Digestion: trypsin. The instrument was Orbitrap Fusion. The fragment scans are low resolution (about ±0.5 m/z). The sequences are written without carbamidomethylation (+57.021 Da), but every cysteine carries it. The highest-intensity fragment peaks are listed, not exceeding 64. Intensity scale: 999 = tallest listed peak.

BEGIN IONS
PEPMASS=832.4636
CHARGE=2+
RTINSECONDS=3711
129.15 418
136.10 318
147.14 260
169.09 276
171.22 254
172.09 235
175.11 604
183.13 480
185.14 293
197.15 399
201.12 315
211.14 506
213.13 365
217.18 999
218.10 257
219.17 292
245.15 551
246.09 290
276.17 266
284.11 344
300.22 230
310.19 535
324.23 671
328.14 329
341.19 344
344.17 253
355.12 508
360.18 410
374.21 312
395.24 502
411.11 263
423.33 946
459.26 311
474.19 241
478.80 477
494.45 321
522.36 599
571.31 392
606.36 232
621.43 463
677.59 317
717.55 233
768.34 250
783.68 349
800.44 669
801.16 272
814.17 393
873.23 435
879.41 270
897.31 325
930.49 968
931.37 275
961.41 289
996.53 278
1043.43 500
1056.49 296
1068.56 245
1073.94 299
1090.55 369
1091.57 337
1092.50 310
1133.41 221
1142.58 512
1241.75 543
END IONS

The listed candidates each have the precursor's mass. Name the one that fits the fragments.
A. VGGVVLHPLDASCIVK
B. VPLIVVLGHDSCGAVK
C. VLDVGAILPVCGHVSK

Choice B (VPLIVVLGHDSCGAVK).

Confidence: very high
Peak assignments:
129.15 → y1-H2O
147.14 → y1
169.09 → a2
197.15 → b2
300.22 → y3-NH3
310.19 → b3
374.21 → y4
423.33 → b4
522.36 → b5
621.43 → b6 or y6
873.23 → y8
930.49 → y9
931.37 → y9 iso1
1043.43 → y10
1142.58 → y11
1241.75 → y12